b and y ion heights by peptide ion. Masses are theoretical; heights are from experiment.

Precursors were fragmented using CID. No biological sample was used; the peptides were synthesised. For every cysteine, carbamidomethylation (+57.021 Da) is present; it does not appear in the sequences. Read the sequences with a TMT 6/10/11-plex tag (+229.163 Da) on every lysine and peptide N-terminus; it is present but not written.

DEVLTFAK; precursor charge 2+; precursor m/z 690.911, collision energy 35
345.1971 410 b1
376.2757 370 y1
447.3128 460 y2
474.2397 899 b2
573.3082 999 b3
594.3813 480 y3
695.4290 360 y4
787.4399 300 b5
808.5130 749 y5
907.5814 450 y6
934.5083 160 b6
1005.5454 200 b7
1036.6240 250 y7

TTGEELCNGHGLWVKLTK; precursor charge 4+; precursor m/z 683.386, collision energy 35
331.2179 20 b1
376.2757 170 y1
432.2656 40 b2
474.3363 230 y4++
477.3234 100 y2
489.2870 40 b3
513.9974 180 y9+++
523.8705 240 y5++
533.0045 50 y10+++
571.0188 80 y11+++
590.4075 120 y3
616.9102 599 y6++
618.3297 250 b4
624.3624 90 y12+++
662.0571 460 y13+++
664.8088 140 b10++
673.4522 160 y7++
693.3195 210 b11++
701.9630 999 y8++
705.0713 60 y14+++
714.3787 40 b15+++
747.3722 290 b5
748.0854 130 y15+++
749.8615 130 b12++
752.0733 110 b16+++
767.0926 40 y16+++
770.4924 170 y9++
785.7559 40 b17+++
799.0031 110 y10++
800.7751 50 y17+++
842.9012 60 b13++
856.0246 180 y11++
860.4563 260 b6
892.4354 60 b14++
936.0399 60 y12++
947.6653 110 y4
992.5820 40 y13++
1020.4869 60 b7
1046.7338 20 y5
1121.6245 20 y15++
1134.5299 50 b8
1191.5513 110 b9

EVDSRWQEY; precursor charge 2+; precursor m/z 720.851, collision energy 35
359.2128 80 b1
408.7243 120 b5++
458.2812 40 b2
501.7639 60 b6++
565.7932 460 b7++
573.3082 879 b3
630.3145 999 b8++
660.3402 20 b4
781.3628 10 y5
816.4413 30 b5
868.3948 879 y6
983.4218 30 y7
1002.5206 10 b6
1082.4901 50 y8
1130.5792 60 b7

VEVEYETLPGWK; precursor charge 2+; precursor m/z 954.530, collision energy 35
329.2386 30 b1
376.2757 80 y1
458.2812 130 b2
557.3496 80 b3
562.3550 50 y2
619.3765 40 y3
686.3922 180 b4
716.4293 999 y4
829.5134 110 y5
849.4556 110 b5
930.5610 130 y6
978.4982 170 b6
1059.6036 80 y7
1079.5458 230 b7
1192.6299 290 b8
1222.6670 140 y8
1346.7041 10 b10
1351.7096 100 y9
1450.7780 60 y10
1532.7834 20 b11
1579.8206 70 y11

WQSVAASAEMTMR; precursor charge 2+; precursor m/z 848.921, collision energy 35
306.1594 40 y2
369.6673 20 y6++
407.2071 50 y3
413.1833 10 y7++
416.2495 569 b1
484.2204 20 y9++
538.2476 649 y4
544.3081 500 b2
631.3401 569 b3
667.2902 100 y5
730.4086 879 b4
738.3273 170 y6
801.4457 819 b5
825.3593 529 y7
872.4828 490 b6
896.3964 500 y8
959.5148 240 b7
967.4336 999 y9
1030.5519 160 b8
1066.5020 350 y10
1153.5341 759 y11
1159.5945 659 b9
1281.5925 749 y12
1290.6350 180 b10
1391.6826 100 b11
1522.7231 110 b12

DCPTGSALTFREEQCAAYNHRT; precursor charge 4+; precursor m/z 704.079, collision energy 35
207.1164 20 y3++
264.1379 10 y4++
276.1666 20 y2
345.1971 80 b1
345.6695 100 y5++
381.1881 70 y6++
413.2256 70 y3
416.7067 50 y7++
417.1841 20 y10+++
496.7220 50 y8++
505.2278 300 b2
527.2685 300 y4
560.7513 50 y9++
594.9374 50 y14+++
602.2806 80 b3
625.2726 140 y10++
632.6321 210 y15+++
656.3111 160 y16+++
689.7939 60 y11++
690.3318 549 y5
718.3637 120 b11++
738.0115 30 y19+++
760.3497 160 b5
761.3689 470 y6
767.8444 60 y12++
770.3624 60 y20+++
782.8850 100 b12++
823.7060 50 y21+++
832.4060 280 y7
841.3786 370 y13++
846.7162 20 b20+++
847.3817 599 b6
891.9025 999 y14++
898.7499 20 b21+++
911.4356 500 b14++
918.4188 340 b7
948.4445 619 y15++
983.9631 310 y16++
991.4509 220 b15++
992.4366 190 y8
1026.9695 300 b16++
1031.5029 50 b8
1055.9897 330 y18++
1062.4880 380 b17++
1106.5137 30 y19++
1120.4952 20 y9
1132.5505 10 b9
1144.0197 50 b18++
1155.0400 10 y20++
1249.5378 10 y10

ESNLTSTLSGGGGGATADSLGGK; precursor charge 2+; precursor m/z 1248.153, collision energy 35
359.2128 30 b1
376.2757 40 y1
433.2972 60 y2
446.2448 40 b2
490.3187 210 y3
560.2878 200 b3
603.4027 80 y4
673.3718 220 b4
690.4348 999 y5
774.4195 250 b5
805.4617 190 y6
817.9310 40 y17++
861.4515 170 b6
876.4988 160 y7
962.4992 230 b7
968.5129 10 y20++
977.5465 210 y8
1048.5836 120 y9
1075.5833 290 b8
1105.6051 130 y10
1162.6154 450 b9
1219.6367 230 b10
1276.6582 280 b11
1333.6797 529 b12
1390.7012 90 b13
1420.7229 589 y15
1447.7227 80 b14
1518.7598 130 b15
1533.8070 190 y16
1619.8074 80 b16
1634.8547 160 y17
1690.8445 60 b17
1721.8867 220 y18
1805.8715 559 b18
1822.9344 170 y19
1892.9034 40 b19
1936.0184 50 y20

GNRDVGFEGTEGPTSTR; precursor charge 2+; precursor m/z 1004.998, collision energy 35
363.1987 20 y3
401.2346 30 b2
464.2463 10 y4
552.7854 10 b8++
557.3357 110 b3
561.2991 50 y5
618.3206 999 y6
619.7860 170 y12++
672.3627 569 b4
696.3412 60 b11++
724.8520 40 b12++
726.8337 10 y14++
747.3632 40 y7
771.4311 40 b5
773.3784 20 b13++
804.8843 50 y15++
823.9022 30 b14++
828.4525 40 b6
848.4108 60 y8
861.9057 50 y16++
867.4182 50 b15++
905.4323 729 y9
917.9421 190 b16++
975.5209 440 b7
1034.4749 40 y10
1104.5636 609 b8
1161.5850 40 b9
1181.5433 40 y11
1238.5648 130 y12
1262.6327 40 b10
1337.6332 769 y13
1391.6753 869 b11
1448.6968 60 b12
1452.6602 220 y14
1646.7971 20 b14
1733.8292 20 b15
1834.8768 70 b16

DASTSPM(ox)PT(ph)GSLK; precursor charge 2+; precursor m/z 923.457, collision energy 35
345.1971 210 b1
376.2757 220 y1
416.2343 70 b2
489.3598 140 y2
503.2663 100 b3
529.7614 20 y7++
576.3918 90 y3
578.2878 10 y8++
604.3140 180 b4
621.8038 20 y9++
633.4133 999 y4
691.3460 579 b5
715.8436 10 y11++
751.3622 20 y12++
788.3987 40 b6
814.4273 140 y5
911.4800 70 y6
935.4341 260 b7
1032.4869 10 b8
1058.5155 100 y7
1155.5682 260 y8
1213.5010 20 b9
1242.6002 70 y9
1343.6479 40 y10
1430.6799 30 y11
1470.6385 50 b12
1501.7170 100 y12

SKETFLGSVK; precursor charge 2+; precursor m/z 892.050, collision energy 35
317.2022 61 b1
376.2757 711 y1
440.2787 30 y6++
475.3441 166 y2
526.3130 45 b5++
562.3762 257 y3
582.8551 76 b6++
611.3658 61 b7++
619.3976 893 y4
654.8818 257 b8++
674.4601 197 b2
704.4160 182 b9++
732.4817 303 y5
733.9528 409 y9++
803.5027 999 b3
879.5501 212 y6
904.5504 197 b4
980.5978 651 y7
1051.6188 500 b5
1109.6404 272 y8
1164.7029 590 b6
1221.7244 318 b7
1308.7563 454 b8
1407.8248 530 b9
1466.8983 106 y9

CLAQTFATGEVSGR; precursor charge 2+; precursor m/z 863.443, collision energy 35
319.1725 70 y3
388.6985 10 y8++
390.2009 779 b1
418.2408 380 y4
503.2849 579 b2
547.2834 60 y5
574.3220 659 b3
576.7858 10 y11++
604.3049 290 y6
612.3044 10 y12++
668.8464 20 y13++
702.3806 779 b4
705.3526 370 y7
776.3897 470 y8
803.4283 500 b5
923.4581 579 y9
950.4967 410 b6
1021.5338 519 b7
1024.5059 769 y10
1122.5815 300 b8
1152.5643 649 y11
1179.6029 100 b9
1223.6014 999 y12
1308.6455 500 b10
1336.6855 659 y13
1407.7140 200 b11
1494.7460 70 b12
1551.7675 160 b13

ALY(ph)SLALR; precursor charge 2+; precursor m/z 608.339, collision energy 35
175.1190 60 y1
288.2030 180 y2
301.2073 170 b1
359.2401 150 y3
414.2914 60 b2
458.2386 20 y7++
472.3242 40 y4
559.3562 999 y5
657.3210 50 b3
744.3531 80 b4
802.3859 110 y6
857.4371 320 b5
915.4700 270 y7
928.4742 799 b6
1041.5583 470 b7

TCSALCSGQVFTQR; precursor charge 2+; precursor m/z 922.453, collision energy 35
303.1775 120 y2
331.2179 240 b1
404.2252 150 y3
461.7407 10 y8++
491.2485 290 b2
541.7560 20 y9++
551.2936 430 y4
578.2806 380 b3
598.2980 20 y10++
633.8166 10 y11++
649.3177 959 b4
650.3621 529 y5
677.3326 10 y12++
757.3480 20 y13++
762.4017 999 b5
778.4206 110 y6
835.4421 420 y7
1009.4644 210 b7
1066.4858 170 b8
1082.5048 949 y9
1194.5444 669 b9
1195.5889 979 y10
1266.6260 400 y11
1293.6129 549 b10
1353.6580 320 y12
1440.6813 270 b11
1513.6886 350 y13
1541.7290 90 b12
1669.7876 150 b13

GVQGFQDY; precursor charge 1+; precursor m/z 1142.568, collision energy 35
386.2601 80 b2
514.3187 190 b3
571.3401 140 b4
718.4086 250 b5
757.3151 20 y6
846.4671 320 b6
961.4941 999 b7